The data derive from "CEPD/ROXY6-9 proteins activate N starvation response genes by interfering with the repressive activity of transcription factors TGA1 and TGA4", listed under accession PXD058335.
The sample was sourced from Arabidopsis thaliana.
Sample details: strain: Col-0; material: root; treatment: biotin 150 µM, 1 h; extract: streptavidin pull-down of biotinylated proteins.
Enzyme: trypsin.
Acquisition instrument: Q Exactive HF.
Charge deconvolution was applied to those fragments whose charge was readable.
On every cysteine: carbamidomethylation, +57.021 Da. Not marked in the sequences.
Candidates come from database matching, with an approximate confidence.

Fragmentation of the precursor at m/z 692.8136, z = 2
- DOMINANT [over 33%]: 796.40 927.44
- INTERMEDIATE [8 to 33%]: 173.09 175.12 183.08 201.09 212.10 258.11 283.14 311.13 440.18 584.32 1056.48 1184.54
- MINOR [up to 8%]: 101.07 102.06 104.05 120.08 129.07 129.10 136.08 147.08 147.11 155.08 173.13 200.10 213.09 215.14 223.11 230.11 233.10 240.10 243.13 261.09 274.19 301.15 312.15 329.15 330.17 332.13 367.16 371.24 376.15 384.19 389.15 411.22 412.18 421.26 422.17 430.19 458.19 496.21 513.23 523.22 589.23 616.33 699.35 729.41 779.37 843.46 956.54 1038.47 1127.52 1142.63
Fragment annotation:
y6	796.40
y7	927.44
y8	1056.48
b3	258.11
b4-H2O	311.13
y4	584.32
y10	1184.54
b5-H2O	440.18
a2	173.09
b2-H2O	183.08
b2	201.09
y1	175.12
internal AG	129.07
b4	329.15
b5	458.19
y9	1127.52
imm Y	136.08
y5	699.35
y8-H2O	1038.47
a4	301.15
a1	102.06
y3	421.26
b3-H2O	240.10
internal AG-CO	101.07
imm F	120.08
internal AGA	200.10
internal EM	261.09
y2	274.19
a3	230.11
internal PD	213.09
internal PDY	376.15
b6	589.23
y6-NH3	779.37
internal GAEM	389.15
internal AEM	332.13
internal PDYF	523.22
a5	430.19
internal EM-CO	233.10
imm M	104.05
Candidate sequences:
1) EAGAEMPDYFVR 99%
PTMs: none; Chemical formula: C61H89N15O20S; Precursor error: -0.2 ppm; Intensity explained: 83%; Bond coverage: 10 of 11; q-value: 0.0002